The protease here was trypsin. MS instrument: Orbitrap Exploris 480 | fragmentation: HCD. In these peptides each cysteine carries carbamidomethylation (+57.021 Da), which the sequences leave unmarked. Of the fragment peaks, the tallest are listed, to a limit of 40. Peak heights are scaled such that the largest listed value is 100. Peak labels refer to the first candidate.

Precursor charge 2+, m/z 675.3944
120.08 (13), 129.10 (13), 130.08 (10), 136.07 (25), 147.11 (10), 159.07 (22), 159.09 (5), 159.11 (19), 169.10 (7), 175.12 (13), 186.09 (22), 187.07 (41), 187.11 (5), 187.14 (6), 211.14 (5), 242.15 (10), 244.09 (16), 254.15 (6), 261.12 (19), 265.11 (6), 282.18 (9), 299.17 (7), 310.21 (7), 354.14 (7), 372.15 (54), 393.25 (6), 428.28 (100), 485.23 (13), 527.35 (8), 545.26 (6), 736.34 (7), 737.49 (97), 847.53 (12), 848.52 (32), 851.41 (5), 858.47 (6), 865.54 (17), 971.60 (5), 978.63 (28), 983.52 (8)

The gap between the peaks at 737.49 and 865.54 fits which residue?
Observed difference: 128.05. Matching residue: glutamine (Q). Residue mass: 128.06.

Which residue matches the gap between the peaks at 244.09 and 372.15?
The step is 128.06; glutamine (Q) has residue mass 128.06 and matches it.

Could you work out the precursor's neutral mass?
Using (m/z − 1.00728) × 2, the mass is 1348.774 Da.

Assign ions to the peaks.
y1 +K at 147.11, y4 +PAL at 428.28, y5 +V at 527.35, y7 +PL at 737.49, y8 +Q at 865.54, y9 +I at 978.63, b2 +DA at 187.07, b3 +G at 244.09, b4 +Q at 372.15, b5 +I at 485.23, y1-H2O at 129.10, y1-NH3 at 130.08, y8-NH3 at 848.52, b4-H2O at 354.14, a2 at 159.07, internal PA at 169.10, internal GQ at 186.09, internal PL at 211.14, internal QI at 242.15, internal PAL at 282.18, internal GQI at 299.17, internal PLV at 310.21

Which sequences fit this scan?
DAGQIQPLVPALK (99%)

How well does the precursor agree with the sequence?
The expected m/z is 675.3930, making the error +2.1 ppm.